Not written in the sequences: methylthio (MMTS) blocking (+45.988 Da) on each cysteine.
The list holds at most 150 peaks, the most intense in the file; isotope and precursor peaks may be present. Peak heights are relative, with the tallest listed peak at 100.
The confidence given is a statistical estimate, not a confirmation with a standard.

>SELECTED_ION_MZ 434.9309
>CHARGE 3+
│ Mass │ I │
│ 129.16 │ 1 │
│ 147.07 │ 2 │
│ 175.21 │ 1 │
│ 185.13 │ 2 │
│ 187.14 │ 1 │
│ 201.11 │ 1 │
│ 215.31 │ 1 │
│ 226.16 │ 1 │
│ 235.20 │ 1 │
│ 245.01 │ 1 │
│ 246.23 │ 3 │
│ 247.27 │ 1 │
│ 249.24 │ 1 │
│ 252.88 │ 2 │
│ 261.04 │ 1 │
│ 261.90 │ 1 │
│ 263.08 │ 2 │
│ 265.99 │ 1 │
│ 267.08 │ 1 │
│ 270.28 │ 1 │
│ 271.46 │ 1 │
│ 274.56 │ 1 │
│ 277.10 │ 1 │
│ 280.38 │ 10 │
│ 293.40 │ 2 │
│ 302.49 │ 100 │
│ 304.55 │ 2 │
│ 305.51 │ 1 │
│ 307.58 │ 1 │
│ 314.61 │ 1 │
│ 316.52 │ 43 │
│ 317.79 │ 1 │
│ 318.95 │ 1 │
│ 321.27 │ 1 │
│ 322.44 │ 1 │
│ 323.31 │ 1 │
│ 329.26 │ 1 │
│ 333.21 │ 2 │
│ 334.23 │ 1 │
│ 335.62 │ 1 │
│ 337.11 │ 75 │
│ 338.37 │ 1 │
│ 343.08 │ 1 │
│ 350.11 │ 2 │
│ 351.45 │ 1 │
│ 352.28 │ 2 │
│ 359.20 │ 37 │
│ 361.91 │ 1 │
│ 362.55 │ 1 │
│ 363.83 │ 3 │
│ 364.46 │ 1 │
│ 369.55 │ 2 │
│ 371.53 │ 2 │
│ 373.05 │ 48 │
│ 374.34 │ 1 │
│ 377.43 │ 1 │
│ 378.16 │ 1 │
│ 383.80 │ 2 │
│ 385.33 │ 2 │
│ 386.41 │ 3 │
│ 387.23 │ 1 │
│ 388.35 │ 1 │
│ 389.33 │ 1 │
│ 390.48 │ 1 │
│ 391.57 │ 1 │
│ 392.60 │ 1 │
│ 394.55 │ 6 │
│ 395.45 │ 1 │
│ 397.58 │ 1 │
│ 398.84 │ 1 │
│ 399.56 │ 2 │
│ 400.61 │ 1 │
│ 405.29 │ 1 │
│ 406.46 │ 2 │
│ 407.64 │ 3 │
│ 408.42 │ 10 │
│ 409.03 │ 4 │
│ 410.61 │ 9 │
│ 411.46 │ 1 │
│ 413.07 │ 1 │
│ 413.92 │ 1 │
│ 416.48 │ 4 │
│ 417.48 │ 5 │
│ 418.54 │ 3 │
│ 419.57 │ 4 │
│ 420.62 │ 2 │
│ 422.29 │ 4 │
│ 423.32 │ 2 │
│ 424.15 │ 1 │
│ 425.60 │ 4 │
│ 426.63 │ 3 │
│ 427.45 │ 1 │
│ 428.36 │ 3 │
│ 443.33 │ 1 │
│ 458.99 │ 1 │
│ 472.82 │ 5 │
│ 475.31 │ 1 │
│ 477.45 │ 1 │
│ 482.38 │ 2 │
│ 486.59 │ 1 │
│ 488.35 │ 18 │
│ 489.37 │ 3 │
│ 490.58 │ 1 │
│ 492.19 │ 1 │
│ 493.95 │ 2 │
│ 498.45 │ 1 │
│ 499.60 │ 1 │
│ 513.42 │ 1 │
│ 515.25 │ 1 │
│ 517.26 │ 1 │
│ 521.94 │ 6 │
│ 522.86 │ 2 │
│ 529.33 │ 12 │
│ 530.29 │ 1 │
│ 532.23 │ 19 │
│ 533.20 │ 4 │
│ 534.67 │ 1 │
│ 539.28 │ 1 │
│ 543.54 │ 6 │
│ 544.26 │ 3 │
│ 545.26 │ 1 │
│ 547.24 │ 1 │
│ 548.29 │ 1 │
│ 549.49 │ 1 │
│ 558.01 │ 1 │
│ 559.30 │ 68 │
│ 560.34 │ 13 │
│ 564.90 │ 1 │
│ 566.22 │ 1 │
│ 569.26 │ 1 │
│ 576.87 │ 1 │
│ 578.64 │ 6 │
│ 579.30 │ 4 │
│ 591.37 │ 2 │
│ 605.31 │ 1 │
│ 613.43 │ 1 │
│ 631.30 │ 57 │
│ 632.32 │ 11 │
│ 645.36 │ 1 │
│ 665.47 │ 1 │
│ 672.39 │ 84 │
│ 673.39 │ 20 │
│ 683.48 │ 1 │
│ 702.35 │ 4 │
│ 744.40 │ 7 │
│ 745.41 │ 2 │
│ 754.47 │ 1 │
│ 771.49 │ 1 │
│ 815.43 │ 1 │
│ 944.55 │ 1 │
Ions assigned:
- y2, 246.23
- y3, 359.20
- y4, 488.35
- y5, 559.30
- y5(2+), 280.38
- y6, 672.39
- y6(2+), 337.11
- y7(2+), 386.41
- b4, 532.23
- b5, 631.30
- b5(2+), 316.52
- b6, 744.40
- b6(2+), 373.05
- b7(2+), 408.42
- b8(2+), 472.82
- b9(2+), 529.33
- y4 13C, 489.37
- b4 13C, 533.20
- y5 13C, 560.34
- b5 13C, 632.32
- y6 13C, 673.39
- b6 13C, 745.41
Interpretation: LRDFVLAELVK
Confidence: near certain, 99%
Close rivals: none close
Modified residues: none | Elemental formula: C61H103N15O16 | Theoretical neutral mass: 1301.7707 Da | Mass error: +0.1 ppm | Explained intensity: 64% | Cleavages seen: 6 of 10 | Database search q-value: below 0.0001 | From protein: guanylate kinase (BEMITA_LOCUS12863, A0A9P0AK79) | Position in protein: 185-195 | Measured neutral mass: 1301.771 Da | Residues whose order the peaks leave open: L1-F4, V10-K11

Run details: The specimen is from Bemisia tabaci. The sample: material: whole adult insects; medium: cotton seedlings. The protease used was trypsin. Spectrometer: LTQ Orbitrap Velos. Fragment m/z values are accurate only to about 0.5.